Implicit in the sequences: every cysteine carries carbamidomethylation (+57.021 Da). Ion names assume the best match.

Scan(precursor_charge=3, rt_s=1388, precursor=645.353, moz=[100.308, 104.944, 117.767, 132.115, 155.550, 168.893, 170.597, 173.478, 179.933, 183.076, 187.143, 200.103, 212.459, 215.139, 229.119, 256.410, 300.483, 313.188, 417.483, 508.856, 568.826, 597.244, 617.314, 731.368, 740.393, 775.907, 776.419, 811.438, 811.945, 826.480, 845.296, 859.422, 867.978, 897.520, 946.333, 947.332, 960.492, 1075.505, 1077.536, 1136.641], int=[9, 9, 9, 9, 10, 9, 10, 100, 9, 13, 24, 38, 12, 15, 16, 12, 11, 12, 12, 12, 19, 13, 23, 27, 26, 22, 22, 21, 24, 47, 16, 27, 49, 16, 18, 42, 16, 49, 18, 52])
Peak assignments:
| m/z | ion |
|---|---|
| 826.480 | y7 |
| 897.520 | y8 +A |
| 1136.641 | y11 +PAA |
| 568.826 | y11^2+ |
| 740.393 | y14^2+ +SQQ |
| 811.438 | y16^2+ +AA |
| 867.978 | y17^2+ +L |
| 200.103 | b2 +AQ |
| 313.188 | b3 +L |
| 183.076 | b2-NH3 |
| 811.945 | y16^2+ 13C |
Shortlist:
* AQLAASQQPAAAPIEKPSR 0.90
Mods: none
Monoisotopic mass: 1933.0381 Da
Cleavages seen: 6 of 18
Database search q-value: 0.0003
From protein: 5'-3' exoribonuclease (dhp1, B6K211)
Protein positions: 511-529
Order not fixed by the main ion series: A1-Q2, S6-Q8, P9-A11, P13-R19

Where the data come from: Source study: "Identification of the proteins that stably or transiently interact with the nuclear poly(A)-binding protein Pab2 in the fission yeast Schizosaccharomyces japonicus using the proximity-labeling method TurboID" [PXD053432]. The analysed material came from Schizosaccharomyces japonicus. Conditions of this sample: material: vegetative cells; genotype: Pab2-TurboID fusion; treatment: bait: Pab2-TurboID proximity labeling; extract: streptavidin enrichment of biotinylated proteins. The digesting enzyme was trypsin. Note that the data were acquired on Orbitrap Fusion with HCD fragmentation.